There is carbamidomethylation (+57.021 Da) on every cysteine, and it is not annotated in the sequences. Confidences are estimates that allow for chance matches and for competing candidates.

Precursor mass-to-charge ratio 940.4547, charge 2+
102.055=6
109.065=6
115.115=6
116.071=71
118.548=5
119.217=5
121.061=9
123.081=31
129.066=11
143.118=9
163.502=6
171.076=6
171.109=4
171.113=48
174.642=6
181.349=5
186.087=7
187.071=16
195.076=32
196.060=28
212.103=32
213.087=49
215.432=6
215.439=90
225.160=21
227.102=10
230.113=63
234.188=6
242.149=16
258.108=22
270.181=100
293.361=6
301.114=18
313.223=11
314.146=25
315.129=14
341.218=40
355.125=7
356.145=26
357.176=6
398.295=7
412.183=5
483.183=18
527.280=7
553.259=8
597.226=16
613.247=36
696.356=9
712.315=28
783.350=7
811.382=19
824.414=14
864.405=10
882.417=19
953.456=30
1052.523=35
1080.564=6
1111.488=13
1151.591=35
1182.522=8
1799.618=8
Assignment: VAVAPEEGAEVVNGEAGANP
Confidence: 99%
Also possible: none
Modifications: none | Theoretical neutral mass: 1878.8959 Da | Mass error: -0.6 ppm | Share of listed intensity explained: 62% | Bond coverage: 10 of 19 | Protein: Protein GrpE (grpE, Q59978) | Species: Synechocystis sp. | Observed mass: 1878.895 Da
Peak annotations: 116.071 y1 +P; 230.113 y2 +N; 171.113 b2 +VA; 270.181 b3 +V; 341.218 b4 +A; 696.356 b7 +PEE; 824.414 b9 +GA; 953.456 b10 +E; 1052.523 b11 +V; 1151.591 b12 +V; 212.103 y2-18; 213.087 y2-17; 412.183 y5-17; 143.118 a2; 313.223 a4; 129.066 internal GA; 186.087 internal AN; 187.071 internal EG; 227.102 internal PE; 242.149 internal AVA; 258.108 internal EGA; 301.114 internal NGE; 314.146 internal AGAN; 315.129 internal GEAG; 356.145 internal PEE; 357.176 internal GAEV; 613.247 internal PEEGAE; 102.055 imm E

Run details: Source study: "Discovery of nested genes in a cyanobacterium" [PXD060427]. Organism: Synechocystis sp. PCC 6803. Recorded for this sample: strain: PCC 6803 wild type; material: cells; genotype: wild type carrying rhamnose-inducible FLAG-tagged protein plasmid; medium: CD medium, high-density cultivation; time: 24 h after rhamnose induction; extract: anti-FLAG co-immunoprecipitation eluate. Protease for the digest: trypsin. These spectra were measured on Q Exactive HF. Charge deconvolution was applied to those fragments whose charge was readable.